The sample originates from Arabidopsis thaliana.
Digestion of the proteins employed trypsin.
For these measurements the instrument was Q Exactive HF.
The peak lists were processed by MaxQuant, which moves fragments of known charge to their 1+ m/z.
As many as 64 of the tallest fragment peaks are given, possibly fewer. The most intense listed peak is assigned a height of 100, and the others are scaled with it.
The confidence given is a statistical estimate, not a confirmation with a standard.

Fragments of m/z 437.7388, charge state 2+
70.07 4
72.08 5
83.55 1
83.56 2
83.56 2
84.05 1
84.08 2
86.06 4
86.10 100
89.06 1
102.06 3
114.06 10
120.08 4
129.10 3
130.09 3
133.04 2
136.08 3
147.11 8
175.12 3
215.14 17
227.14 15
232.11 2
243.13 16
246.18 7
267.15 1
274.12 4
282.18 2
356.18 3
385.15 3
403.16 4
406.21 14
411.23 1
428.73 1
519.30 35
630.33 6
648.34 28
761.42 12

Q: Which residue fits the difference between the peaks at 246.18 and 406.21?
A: For a gap of 160.03, the match is cysteine (C) with carbamidomethylation, with residue mass 160.03.

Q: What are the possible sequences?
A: (ac)-ALEIC(cam)VK - confident

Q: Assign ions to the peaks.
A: 86.10 is Imm-L/I, 519.30 is y_4+, 648.34 is y_5+, 215.14 is int LE-CO, 243.13 is int LE, 227.14 is b_2+, 406.21 is y_3+, 761.42 is y_6+, 114.06 is b_1+, 147.11 is y_1+, 246.18 is y_2+, 630.33 is y_5-H2O+, 72.08 is Imm-V, 403.16 is int EIC(cam), 86.06 is a_1+, 274.12 is int IC(cam), 356.18 is b_3+, 129.10 is y_1-H2O+, 385.15 is int EIC(cam)-H2O, 130.09 is y_1-NH3+, 102.06 is Imm-E, 84.08 is Imm-K-NH3, 133.04 is Imm-C(cam), 428.73 is p-H2O++, 84.05 is Imm-E-H2O

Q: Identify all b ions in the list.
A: b1, b2 and b3.